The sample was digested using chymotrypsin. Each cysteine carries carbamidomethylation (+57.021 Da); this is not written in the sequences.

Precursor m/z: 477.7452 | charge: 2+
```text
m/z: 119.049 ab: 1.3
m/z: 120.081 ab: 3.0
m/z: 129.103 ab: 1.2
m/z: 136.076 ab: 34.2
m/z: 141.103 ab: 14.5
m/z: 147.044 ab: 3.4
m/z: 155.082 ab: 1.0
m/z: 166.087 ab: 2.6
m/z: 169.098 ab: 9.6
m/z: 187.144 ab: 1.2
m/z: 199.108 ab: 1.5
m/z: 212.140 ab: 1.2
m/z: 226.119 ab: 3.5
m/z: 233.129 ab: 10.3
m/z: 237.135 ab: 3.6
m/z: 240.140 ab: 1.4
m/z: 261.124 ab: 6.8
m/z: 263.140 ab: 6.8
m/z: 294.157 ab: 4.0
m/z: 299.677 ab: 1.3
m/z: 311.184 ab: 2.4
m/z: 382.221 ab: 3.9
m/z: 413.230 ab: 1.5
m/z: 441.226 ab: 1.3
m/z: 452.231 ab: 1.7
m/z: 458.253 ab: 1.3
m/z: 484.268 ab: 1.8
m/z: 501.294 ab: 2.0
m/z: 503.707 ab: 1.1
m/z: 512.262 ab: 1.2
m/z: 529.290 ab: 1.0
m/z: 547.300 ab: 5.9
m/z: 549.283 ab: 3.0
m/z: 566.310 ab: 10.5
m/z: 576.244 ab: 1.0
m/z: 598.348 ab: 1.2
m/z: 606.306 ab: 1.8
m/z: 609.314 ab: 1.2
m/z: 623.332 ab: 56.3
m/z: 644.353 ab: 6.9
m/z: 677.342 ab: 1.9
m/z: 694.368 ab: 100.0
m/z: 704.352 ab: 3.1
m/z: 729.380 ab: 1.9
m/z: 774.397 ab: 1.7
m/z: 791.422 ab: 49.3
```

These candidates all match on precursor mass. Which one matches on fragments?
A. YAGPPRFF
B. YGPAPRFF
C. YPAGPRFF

Answer: C

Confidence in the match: almost certain
Explained peaks: 694.368: y6, 623.332: y5, 791.422: y7, 136.076: immonium Y, 141.103: int(PA-CO), 566.310: y4, 233.129: a2, 169.098: int(PA), 261.124: b2, 382.221: int(AGPR), 226.119: int(PAG), 549.283: y4-NH3, 120.081: immonium F, 166.087: y1, 311.184: int(GPR), 677.342: y6-NH3, 606.306: y5-NH3, 774.397: y7-NH3, 452.231: y3-NH3, 458.253: int(GPRF), 155.082: int(GP)